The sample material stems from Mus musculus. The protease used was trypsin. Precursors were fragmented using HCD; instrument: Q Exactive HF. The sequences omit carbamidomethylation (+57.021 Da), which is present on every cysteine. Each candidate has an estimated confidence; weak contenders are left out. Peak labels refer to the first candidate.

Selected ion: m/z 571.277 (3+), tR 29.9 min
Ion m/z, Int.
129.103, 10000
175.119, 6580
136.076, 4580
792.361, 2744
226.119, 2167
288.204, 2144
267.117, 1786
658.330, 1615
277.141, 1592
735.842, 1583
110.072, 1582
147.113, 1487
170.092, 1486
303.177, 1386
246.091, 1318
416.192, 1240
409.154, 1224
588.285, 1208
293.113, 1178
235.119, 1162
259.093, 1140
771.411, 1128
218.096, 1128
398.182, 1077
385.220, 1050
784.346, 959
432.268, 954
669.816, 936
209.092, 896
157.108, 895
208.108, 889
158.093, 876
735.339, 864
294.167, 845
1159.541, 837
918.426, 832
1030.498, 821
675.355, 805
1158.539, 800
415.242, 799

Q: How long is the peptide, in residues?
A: 13 residues in total.

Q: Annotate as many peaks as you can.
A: y1 = 175.119; y3 = 432.268; y5 = 675.355; y9++ = 588.285; y10++ = 669.816; y11++ = 735.339; y12++ = 792.361; y1-H2O = 157.108; y1-NH3 = 158.093; y3-NH3 = 415.242; y5-NH3 = 658.330; y6-NH3 = 771.411; y9-NH3 = 1158.539; b2-NH3 = 226.119; NMY internal = 409.154; imm(Y) = 136.076; y9-NH3 isotope = 1159.541

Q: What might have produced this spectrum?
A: KNMYEEEINETRR, 99%

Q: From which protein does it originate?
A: Lamin-B1 (Lmnb1, P14733), residues 210 to 222.